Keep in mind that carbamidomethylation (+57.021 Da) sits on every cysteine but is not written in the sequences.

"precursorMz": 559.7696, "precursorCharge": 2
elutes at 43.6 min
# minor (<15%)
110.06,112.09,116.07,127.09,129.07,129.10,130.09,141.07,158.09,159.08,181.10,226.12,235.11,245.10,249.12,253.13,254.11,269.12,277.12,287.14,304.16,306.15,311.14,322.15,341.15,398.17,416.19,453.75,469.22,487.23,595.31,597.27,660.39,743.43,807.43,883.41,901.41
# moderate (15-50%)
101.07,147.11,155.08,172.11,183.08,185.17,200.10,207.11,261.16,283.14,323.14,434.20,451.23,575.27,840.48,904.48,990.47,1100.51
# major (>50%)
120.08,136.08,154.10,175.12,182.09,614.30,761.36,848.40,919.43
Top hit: QAASFYFER (prob. 99%)
Molecular formula: C52H71N13O15; Mass error: +4.8 ppm; Matched intensity: 68%; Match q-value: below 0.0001; Protein match: HAMP domain-containing protein (HMPREF9195_01860, A0AA87TEF3); Precursor neutral mass: 1117.525 Da
Peak identities:
  101.07 a_1
  112.09 Imm-R-NH3
  120.08 Imm-F
  136.08 Imm-Y
  141.07 internal AS-H2O
  158.09 y_1-NH3
  159.08 internal AS
  172.11 a_2
  175.12 y_1
  182.09 b_2-H2O
  183.08 b_2-NH3
  200.10 b_2
  207.11 internal SF-CO
  235.11 internal SF
  249.12 internal FE-CO
  253.13 b_3-H2O
  254.11 b_3-NH3
  277.12 internal FE
  283.14 internal FY-CO
  287.14 y_2-NH3
  304.16 y_2
  306.15 internal ASF
  311.14 internal FY
  341.15 b_4-NH3
  398.17 internal SFY
  434.20 y_3-NH3
  451.23 y_3
  487.23 b_5-H2O
  597.27 y_4-NH3
  614.30 y_4
  761.36 y_5
  848.40 y_6
  919.43 y_7
  990.47 y_8

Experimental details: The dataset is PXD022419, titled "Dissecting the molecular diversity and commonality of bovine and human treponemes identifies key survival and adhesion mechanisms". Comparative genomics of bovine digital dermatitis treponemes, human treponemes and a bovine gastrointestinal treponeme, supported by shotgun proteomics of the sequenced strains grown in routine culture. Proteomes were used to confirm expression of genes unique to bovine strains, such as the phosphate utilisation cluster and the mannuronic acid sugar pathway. Experimental condition: material: cell pellet. Digestion was done with trypsin. Acquisition was done on Q Exactive.